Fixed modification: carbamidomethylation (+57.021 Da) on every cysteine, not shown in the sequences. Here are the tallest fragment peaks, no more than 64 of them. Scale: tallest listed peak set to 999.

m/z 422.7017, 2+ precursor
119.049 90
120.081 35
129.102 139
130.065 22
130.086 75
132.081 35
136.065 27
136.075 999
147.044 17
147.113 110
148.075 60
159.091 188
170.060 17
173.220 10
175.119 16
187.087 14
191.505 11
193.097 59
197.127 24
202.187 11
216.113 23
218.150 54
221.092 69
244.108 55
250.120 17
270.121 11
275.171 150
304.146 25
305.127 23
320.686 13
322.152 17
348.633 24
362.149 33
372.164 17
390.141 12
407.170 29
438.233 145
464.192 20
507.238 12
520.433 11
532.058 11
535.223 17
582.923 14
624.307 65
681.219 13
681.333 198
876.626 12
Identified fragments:
  147.113 y1 +K
  218.150 y2 +A
  275.171 y3 +G
  438.233 y4 +Y
  624.307 y5 +W
  681.333 y6 +G
  221.092 b2 +YG
  407.170 b3 +W
  129.102 y1-H2O
  130.086 y1-NH3
  304.146 y5-NH3++
  193.097 a2
  216.113 GW-CO internal
  244.108 GW internal
  464.192 GWYG internal
  136.075 Y immonium
  159.091 W immonium
Possible sequences:
  YGWYGAK: 99%
Mods: none
Matched intensity: 79%
Bond coverage: 6 of 6
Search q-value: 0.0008
Protein match: Mim1 protein (DASC09_020830, A0AAV5QIT5)
Measured neutral mass: 843.389 Da
Order taken from the database: none

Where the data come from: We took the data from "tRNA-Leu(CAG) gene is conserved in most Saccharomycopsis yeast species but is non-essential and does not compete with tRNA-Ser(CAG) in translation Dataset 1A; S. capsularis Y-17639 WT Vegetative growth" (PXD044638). This sample is of Saccharomycopsis capsularis origin. The sample: strain: NRRL Y-17639; genotype: wild type; material: cells; medium: YPD agar; time: vegetative growth, 3 days. Proteins were subjected to digestion with trypsin. MS/MS on Q Exactive, fragmentation by HCD.